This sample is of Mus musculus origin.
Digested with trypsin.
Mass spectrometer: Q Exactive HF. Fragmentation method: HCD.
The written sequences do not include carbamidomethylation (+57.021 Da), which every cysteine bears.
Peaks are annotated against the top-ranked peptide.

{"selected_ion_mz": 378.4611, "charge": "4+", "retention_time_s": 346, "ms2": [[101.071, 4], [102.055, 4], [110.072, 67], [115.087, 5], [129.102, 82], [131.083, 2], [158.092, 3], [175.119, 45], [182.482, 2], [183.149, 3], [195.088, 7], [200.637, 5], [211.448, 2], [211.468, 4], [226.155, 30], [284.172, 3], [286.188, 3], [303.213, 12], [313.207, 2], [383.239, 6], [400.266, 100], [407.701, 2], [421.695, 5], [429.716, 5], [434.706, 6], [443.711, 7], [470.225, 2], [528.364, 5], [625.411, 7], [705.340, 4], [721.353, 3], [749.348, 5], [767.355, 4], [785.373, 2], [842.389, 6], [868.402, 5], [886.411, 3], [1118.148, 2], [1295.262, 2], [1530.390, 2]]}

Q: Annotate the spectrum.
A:
175.119,y1 +R
303.213,y2 +K
400.266,y3 +P
200.637,y3 2+
528.364,y4 +K
625.411,y5 +P
313.207,y5 2+
195.088,b2 +HG
785.373,b7
886.411,b8 +T
443.711,b8 2+
158.092,y1-NH3
286.188,y2-NH3
383.239,y3-NH3
767.355,b7-H2O
868.402,b8-H2O
434.706,b8-H2O 2+
226.155,internal-PK
102.055,imm. E
110.072,imm. H

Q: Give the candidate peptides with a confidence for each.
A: HGFREGTTPKPKR - confident

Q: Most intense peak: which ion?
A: Peak at m/z 400.266, assigned y3: the last 3 residues (PKR), charge 1+.